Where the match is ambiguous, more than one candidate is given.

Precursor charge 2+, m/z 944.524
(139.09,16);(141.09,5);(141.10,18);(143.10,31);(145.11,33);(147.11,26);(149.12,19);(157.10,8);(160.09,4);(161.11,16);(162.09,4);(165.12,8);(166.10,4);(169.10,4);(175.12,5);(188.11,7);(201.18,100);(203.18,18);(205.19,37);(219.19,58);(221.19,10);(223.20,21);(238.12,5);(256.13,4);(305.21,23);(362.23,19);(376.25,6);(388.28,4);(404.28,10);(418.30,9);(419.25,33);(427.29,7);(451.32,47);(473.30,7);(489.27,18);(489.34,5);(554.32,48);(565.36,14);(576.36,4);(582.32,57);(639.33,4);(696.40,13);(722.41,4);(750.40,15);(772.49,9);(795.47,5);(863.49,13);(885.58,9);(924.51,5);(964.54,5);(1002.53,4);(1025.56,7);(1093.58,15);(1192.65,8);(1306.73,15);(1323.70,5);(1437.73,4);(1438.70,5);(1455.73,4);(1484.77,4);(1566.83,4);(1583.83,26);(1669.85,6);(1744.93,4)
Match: (itraq8)-GGYPALTEVMNK(itraq8) [secure, 99%]
Calculated mass: 1887.0385 Da; Intensity explained: 37%; Order not shown by the fragments: P4-A5
Fragment matches:
(139.09,16) <?>;(141.09,5) <?>;(141.10,18) <?>;(143.10,31) <?>;(145.11,33) <?>;(147.11,26) <?>;(149.12,19) <?>;(157.10,8) <?>;(160.09,4) <?>;(161.11,16) <?>;(162.09,4) <?>;(165.12,8) <?>;(166.10,4) <?>;(169.10,4) <?>;(175.12,5) <?>;(188.11,7) <?>;(201.18,100) <?>;(203.18,18) <?>;(205.19,37) <?>;(219.19,58) <?>;(221.19,10) <?>;(223.20,21) <?>;(238.12,5) <?>;(256.13,4) <?>;(305.21,23) <tag ion>;(362.23,19) <b1>;(376.25,6) <?>;(388.28,4) <?>;(404.28,10) <?>;(418.30,9) <?>;(419.25,33) <b2>;(427.29,7) <?>;(451.32,47) <y1>;(473.30,7) <?>;(489.27,18) <?>;(489.34,5) <?>;(554.32,48) <a3>;(565.36,14) <y2>;(576.36,4) <?>;(582.32,57) <b3>;(639.33,4) <?>;(696.40,13) <y3>;(722.41,4) <a5>;(750.40,15) <b5>;(772.49,9) <?>;(795.47,5) <y4>;(863.49,13) <b6>;(885.58,9) <?>;(924.51,5) <y5>;(964.54,5) <b7>;(1002.53,4) <?>;(1025.56,7) <y6>;(1093.58,15) <b8>;(1192.65,8) <b9>;(1306.73,15) <y9>;(1323.70,5) <b10>;(1437.73,4) <b11>;(1438.70,5) <?>;(1455.73,4) <?>;(1484.77,4) <?>;(1566.83,4) <?>;(1583.83,26) <?>;(1669.85,6) <?>;(1744.93,4) <?>

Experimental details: The sample was obtained from Acanthochromis polyacanthus. Enzyme used for proteolysis: trypsin. Spectra from Q Exactive HF.